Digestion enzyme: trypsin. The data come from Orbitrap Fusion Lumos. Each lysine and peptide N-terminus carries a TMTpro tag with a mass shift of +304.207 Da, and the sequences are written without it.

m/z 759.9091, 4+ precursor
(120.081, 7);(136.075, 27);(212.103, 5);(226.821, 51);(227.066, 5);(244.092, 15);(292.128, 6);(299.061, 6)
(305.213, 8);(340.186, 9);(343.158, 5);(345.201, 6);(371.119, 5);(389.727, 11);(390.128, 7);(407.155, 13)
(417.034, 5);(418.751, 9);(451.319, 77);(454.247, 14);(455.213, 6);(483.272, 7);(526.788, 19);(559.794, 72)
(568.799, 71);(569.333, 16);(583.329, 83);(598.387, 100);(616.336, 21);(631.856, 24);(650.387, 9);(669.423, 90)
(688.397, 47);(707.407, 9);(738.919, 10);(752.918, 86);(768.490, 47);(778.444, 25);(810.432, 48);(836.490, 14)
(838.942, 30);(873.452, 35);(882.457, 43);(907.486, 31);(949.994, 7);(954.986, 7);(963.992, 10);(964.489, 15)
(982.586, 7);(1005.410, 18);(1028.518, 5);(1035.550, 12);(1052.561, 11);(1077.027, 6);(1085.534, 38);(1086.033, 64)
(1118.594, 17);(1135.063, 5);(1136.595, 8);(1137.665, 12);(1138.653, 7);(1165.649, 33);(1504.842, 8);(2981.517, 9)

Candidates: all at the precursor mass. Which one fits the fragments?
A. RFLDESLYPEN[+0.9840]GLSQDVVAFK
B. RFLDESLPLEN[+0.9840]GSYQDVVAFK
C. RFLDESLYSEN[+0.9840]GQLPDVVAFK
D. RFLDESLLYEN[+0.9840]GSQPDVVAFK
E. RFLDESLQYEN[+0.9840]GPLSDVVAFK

Candidate B. A count of matched b and y ions gives 15 for A, 22 for B, 14 for C, 14 for D and 14 for E.

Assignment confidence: 99%
Peaks accounted for:
120.081  F immonium
136.075  Y immonium
244.092  internal QD
292.128  internal YQ
305.213  cleaved tag
340.186  internal PLE
343.158  internal QDV
407.155  internal YQD
418.751  b4^2
451.319  y1
455.213  internal PLEN[+0.9840]
483.272  b5^2
526.788  b6^2
583.329  b7^2
598.387  y2
631.856  b8^2
669.423  y3
688.397  b9^2
752.918  b10^2
768.490  y4
810.432  b11^2
836.490  b4
838.942  b12^2
873.452  b13-H2O^2
882.457  b13^2
954.986  b14-H2O^2
963.992  b14^2
964.489  b14^2 M+1
982.586  y6
1035.550  b6-NH3
1052.561  b6
1077.027  b16-NH3^2
1085.534  b16^2
1086.033  b16^2 M+1
1135.063  b17^2
1165.649  b7
1504.842  b10